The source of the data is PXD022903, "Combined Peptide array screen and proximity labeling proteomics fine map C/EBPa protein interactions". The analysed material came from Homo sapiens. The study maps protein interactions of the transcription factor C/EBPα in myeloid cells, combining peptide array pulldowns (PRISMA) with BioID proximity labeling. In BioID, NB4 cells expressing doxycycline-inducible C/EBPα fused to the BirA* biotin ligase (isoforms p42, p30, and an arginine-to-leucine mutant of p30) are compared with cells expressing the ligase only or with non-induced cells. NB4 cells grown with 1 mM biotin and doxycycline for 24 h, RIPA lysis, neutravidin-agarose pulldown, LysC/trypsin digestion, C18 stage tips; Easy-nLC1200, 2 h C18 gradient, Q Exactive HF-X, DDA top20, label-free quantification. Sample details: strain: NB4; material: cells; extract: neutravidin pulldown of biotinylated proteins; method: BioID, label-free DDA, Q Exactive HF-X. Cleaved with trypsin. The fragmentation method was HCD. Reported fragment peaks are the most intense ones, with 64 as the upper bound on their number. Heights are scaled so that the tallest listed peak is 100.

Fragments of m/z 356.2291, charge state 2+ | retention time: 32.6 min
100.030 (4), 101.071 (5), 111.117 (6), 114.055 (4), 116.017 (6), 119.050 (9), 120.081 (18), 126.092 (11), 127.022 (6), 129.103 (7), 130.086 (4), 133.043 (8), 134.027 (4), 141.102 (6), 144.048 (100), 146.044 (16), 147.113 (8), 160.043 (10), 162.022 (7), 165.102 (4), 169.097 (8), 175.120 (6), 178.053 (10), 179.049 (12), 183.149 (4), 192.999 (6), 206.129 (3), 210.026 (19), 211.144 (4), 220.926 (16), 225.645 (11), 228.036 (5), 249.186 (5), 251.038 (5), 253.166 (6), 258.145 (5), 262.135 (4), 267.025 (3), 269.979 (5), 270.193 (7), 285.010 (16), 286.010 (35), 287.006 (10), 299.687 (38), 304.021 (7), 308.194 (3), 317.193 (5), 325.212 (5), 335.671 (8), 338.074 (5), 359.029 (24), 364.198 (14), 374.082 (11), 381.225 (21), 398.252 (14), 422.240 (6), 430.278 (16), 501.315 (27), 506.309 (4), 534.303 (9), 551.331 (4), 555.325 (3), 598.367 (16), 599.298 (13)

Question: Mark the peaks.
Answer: y1+ +R at 175.120; y3+ +AA at 317.193; y4+ +L at 430.278; y5+ +A at 501.315; y6+ +P at 598.367; y6++ at 299.687; b2+ +LP at 211.144; a2+ at 183.149

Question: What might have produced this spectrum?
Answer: LPALAAR (prob. 99%)

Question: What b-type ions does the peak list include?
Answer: b2.

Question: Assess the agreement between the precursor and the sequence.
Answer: Theory gives m/z 356.2292; the error is then -0.4 ppm.

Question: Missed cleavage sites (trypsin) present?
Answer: It has none.

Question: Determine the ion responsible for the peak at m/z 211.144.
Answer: The identity of the m/z 211.144 peak is b2+: the first 2 residues (LP), charge 1+.